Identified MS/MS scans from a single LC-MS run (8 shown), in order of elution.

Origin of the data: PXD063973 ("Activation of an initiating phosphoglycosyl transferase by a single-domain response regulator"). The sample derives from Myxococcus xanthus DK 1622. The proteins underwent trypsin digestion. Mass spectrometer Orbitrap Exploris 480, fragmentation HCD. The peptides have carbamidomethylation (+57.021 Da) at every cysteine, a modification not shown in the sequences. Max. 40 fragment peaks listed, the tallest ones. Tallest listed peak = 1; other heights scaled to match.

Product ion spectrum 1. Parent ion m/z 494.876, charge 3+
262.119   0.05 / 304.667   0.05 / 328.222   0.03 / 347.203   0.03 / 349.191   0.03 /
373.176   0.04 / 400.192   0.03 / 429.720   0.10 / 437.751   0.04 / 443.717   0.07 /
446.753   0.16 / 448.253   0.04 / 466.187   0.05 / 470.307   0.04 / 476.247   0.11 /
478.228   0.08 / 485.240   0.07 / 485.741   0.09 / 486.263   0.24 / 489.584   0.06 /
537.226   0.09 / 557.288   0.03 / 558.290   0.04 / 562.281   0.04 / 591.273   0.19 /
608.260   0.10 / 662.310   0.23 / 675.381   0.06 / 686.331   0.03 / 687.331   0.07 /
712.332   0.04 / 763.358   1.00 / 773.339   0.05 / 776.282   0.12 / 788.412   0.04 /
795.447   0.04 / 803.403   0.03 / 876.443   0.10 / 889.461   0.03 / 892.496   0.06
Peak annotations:
- 466.187: y3
- 537.226: y4
- 608.260: y5
- 776.282: b6
Shortlist:
#1 MERDEDVAACMR, probability 0.90
Probably co-isolated: LLTADETAR (2+), giving b3 328.222, y3 347.203, y4 476.247, y5 591.273, y6 662.310, y7 763.358, y8 876.443

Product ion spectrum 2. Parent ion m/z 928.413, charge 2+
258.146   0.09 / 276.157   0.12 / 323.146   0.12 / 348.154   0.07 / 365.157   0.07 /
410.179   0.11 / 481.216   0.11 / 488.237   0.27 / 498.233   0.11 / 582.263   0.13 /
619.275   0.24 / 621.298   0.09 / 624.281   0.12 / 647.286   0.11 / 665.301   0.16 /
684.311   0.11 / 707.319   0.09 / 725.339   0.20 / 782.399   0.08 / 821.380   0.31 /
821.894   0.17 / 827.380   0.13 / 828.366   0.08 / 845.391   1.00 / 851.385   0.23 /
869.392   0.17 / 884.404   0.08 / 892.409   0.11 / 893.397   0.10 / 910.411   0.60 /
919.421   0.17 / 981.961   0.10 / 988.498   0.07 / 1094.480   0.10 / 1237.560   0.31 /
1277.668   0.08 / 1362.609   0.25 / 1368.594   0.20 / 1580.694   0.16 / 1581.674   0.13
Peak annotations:
- 276.157: y2
- 488.237: y4
- 619.275: y5
- 1362.609: y11
- 827.380: y13 2+
- 1237.560: b10
- 1368.594: b11
- 1580.694: b13
- 258.146: y2-H2O
- 624.281: y10-H2O 2+
- 869.392: y14-NH3 2+
- 348.154: b3-H2O
- 845.391: b7-NH3
- 919.421: parent-H2O 2+
Shortlist:
#1 TTYQPDRYPDMPDEK, probability 0.90

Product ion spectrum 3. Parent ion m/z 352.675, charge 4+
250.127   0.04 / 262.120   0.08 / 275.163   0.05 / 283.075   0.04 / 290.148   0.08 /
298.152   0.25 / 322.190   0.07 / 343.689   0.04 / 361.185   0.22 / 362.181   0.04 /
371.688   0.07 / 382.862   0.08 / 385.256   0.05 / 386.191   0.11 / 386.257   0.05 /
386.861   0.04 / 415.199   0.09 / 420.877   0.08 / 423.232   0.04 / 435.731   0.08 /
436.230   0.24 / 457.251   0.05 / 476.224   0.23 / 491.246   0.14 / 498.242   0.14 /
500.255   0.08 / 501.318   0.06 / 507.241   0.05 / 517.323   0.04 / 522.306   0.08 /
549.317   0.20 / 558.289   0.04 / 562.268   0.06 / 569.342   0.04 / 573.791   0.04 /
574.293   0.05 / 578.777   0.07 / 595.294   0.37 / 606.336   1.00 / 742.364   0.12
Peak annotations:
- 290.148: y2
- 361.185: y3
- 498.242: y4
- 595.294: y5
- 298.152: y5 2+
- 742.364: y6
- 371.688: y6 2+
- 435.731: y7 2+
- 500.255: y8 2+
- 573.791: y9 2+
- 382.862: y9 3+
- 420.877: y10 3+
- 262.120: b2
- 491.246: y8-H2O 2+
- 574.293: y9 2+ isotope
Shortlist:
#1 FNFEKFPHADR, probability 0.99

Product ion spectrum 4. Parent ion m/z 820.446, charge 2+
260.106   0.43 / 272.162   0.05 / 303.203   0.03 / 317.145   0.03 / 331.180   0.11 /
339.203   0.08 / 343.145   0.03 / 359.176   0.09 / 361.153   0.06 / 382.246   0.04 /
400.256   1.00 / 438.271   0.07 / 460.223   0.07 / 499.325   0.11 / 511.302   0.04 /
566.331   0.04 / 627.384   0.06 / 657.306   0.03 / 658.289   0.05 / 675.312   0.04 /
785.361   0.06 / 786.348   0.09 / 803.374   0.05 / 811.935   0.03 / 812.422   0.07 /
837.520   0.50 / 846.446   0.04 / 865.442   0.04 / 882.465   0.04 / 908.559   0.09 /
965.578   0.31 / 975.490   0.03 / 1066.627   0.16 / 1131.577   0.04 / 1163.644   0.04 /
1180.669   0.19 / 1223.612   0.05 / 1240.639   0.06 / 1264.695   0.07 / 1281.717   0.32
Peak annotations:
- 303.203: y3
- 400.256: y4
- 499.325: y5
- 627.384: y6
- 837.520: y8
- 908.559: y9
- 965.578: y10
- 1066.627: y11
- 1180.669: y12
- 1281.717: y13
- 260.106: b3
- 359.176: b4
- 460.223: b5
- 675.312: b7
- 803.374: b9
- 1240.639: b13
- 382.246: y4-H2O
- 1163.644: y12-NH3
- 1264.695: y13-NH3
- 657.306: b7-H2O
- 658.289: b7-NH3
- 785.361: b9-H2O
- 786.348: b9-NH3
- 1223.612: b13-NH3
- 331.180: a4
- 811.935: parent-NH3 2+
- 272.162: int. AVT
- 317.145: int. TNT
- 339.203: int. PIQ
- 438.271: int. PIQV
Shortlist:
#1 GMAVTNTGAPIQVPVGK, probability 0.99
Probably co-isolated: RGQGPETTIVHHAAPAPVAASVGVEYTAPAAPR (4+), giving y5 511.302, y8 846.446, y9 975.490, y11 1131.577

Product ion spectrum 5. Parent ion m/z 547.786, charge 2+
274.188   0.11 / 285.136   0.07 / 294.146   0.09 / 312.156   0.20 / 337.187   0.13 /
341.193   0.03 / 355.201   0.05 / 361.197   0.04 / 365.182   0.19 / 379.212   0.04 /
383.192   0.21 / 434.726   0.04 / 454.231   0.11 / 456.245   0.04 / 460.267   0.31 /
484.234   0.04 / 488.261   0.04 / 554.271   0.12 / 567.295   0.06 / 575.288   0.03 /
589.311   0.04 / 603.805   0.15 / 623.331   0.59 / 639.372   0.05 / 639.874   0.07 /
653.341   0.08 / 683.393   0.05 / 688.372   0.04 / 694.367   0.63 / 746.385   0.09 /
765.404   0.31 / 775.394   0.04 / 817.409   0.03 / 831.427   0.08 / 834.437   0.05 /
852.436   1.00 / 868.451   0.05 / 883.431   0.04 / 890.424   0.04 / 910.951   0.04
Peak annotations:
- 274.188: y2
- 460.267: y3
- 623.331: y4
- 694.367: y5
- 765.404: y6
- 852.436: y7
- 312.156: b3-H2O
- 383.192: b4-H2O
- 454.231: b5-H2O
Shortlist:
#1 ELSAAYWVR, probability 0.99
Probably co-isolated: FHSNQSADVFHMGQNAADWTFHGK (5+), giving b2 285.136, y3 341.193, y4 488.261, y5 589.311, y6 775.394

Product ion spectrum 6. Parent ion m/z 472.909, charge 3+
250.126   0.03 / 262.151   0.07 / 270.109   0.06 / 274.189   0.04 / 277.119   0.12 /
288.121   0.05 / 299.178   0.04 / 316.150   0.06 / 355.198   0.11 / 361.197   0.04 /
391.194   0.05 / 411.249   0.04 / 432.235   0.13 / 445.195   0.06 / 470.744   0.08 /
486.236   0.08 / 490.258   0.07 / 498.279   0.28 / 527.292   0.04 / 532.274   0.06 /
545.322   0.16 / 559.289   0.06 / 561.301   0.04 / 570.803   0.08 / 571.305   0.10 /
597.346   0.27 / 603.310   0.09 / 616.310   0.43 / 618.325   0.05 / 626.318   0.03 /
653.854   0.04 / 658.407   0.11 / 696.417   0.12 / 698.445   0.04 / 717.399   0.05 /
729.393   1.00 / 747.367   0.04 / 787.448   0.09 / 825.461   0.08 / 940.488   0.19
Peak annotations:
- 274.189: y2
- 411.249: y3
- 498.279: y4
- 597.346: y5
- 299.178: y5 2+
- 696.417: y6
- 825.461: y7
- 940.488: y8
- 470.744: y8 2+
- 527.292: y9 2+
- 570.803: y10 2+
- 277.119: b2
- 626.318: y11-H2O 2+
- 316.150: int. SLD
- 445.195: int. ESLD
- 571.305: y10 2+ isotope
Shortlist:
#1 FESLDEVVSHVR, probability 0.99

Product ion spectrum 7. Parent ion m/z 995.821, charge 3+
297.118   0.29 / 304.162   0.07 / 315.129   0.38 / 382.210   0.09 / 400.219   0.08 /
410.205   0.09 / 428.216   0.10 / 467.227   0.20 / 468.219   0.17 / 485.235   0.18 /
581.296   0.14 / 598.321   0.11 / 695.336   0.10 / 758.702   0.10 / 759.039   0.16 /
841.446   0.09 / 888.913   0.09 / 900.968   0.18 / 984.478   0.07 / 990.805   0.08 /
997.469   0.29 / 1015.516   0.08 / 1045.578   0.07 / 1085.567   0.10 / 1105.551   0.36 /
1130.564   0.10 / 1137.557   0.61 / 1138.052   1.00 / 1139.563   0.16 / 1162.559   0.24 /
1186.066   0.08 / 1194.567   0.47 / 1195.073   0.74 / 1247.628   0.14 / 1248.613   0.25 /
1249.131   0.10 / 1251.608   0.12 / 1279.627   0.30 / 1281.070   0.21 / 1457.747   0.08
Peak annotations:
- 304.162: y2
- 841.446: y7
- 1085.567: y9
- 900.968: y15 2+
- 1015.516: y17 2+
- 1137.557: y19 2+
- 1194.567: y20 2+
- 1279.627: y22 2+
- 315.129: b3
- 428.216: b4
- 485.235: b5
- 598.321: b6
- 1105.551: y19-CH4SO 2+
- 1186.066: y20-NH3 2+
- 1247.628: y22-CH4SO 2+
- 297.118: b3-H2O
- 410.205: b4-H2O
- 467.227: b5-H2O
- 581.296: b6-NH3
- 695.336: b7-NH3
- 400.219: a4
- 382.210: int. GINP
- 1138.052: y19 2+ isotope
- 1195.073: y20 2+ isotope
Shortlist:
#1 EANLGINPM(ox)NDGEM(ox)IRLPFPPLTEER, probability 0.90

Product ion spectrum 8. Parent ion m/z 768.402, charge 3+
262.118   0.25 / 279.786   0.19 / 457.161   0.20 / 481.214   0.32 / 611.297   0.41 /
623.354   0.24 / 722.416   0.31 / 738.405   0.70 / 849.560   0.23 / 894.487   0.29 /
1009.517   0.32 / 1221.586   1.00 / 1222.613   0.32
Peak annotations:
- 738.405: y6
- 894.487: y8
- 1009.517: y9
- 1221.586: y11
- 611.297: y11 2+
- 623.354: b6
- 722.416: b7
- 262.118: int. FN
Shortlist:
#1 VNQPALVVFNPDDGVMTALFR, probability 0.90